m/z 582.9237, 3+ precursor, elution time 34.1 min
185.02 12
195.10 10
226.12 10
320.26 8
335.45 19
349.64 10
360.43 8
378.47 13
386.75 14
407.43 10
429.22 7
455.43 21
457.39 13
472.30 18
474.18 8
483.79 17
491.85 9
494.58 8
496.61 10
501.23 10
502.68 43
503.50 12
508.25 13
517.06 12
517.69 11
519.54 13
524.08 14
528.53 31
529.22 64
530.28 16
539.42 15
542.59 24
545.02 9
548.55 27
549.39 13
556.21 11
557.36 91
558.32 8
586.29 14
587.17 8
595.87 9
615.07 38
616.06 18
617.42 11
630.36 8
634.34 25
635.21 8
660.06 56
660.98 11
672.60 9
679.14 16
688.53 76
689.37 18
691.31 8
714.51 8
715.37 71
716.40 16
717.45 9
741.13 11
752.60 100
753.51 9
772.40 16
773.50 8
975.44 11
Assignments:
b2-H2O	226.12
y5++	386.75
y6++	455.43
y7++	483.79
y3	529.22
y3 isotope	530.28
y8++	557.36
y4	586.29
y9++	615.07
b5	634.34
b5 isotope	635.21
y10++	688.53
y11++	752.60
y5	772.40
y5 isotope	773.50
b8	975.44
What it could be:
* NEKFDFGHWGH[Carbamidomethyl]C[Carbamidomethyl]R	50%
* NEKFDFGH[Carbamidomethyl]WGHC[Carbamidomethyl]R	20%
The site of the modification is ambiguous.

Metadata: Sampled organism(s): Sus scrofa domesticus. Recorded for this sample: strain: Pietrain; material: ejaculated spermatozoa; health: mature fertile; fraction: gel band 19; extract: SDS extraction, SDS-PAGE in-gel tryptic digest. The proteins were cleaved with trypsin. Peptides were fragmented with CID and the spectra were recorded on LTQ Orbitrap Velos. MS2 resolution: low (0.5 m/z tolerance).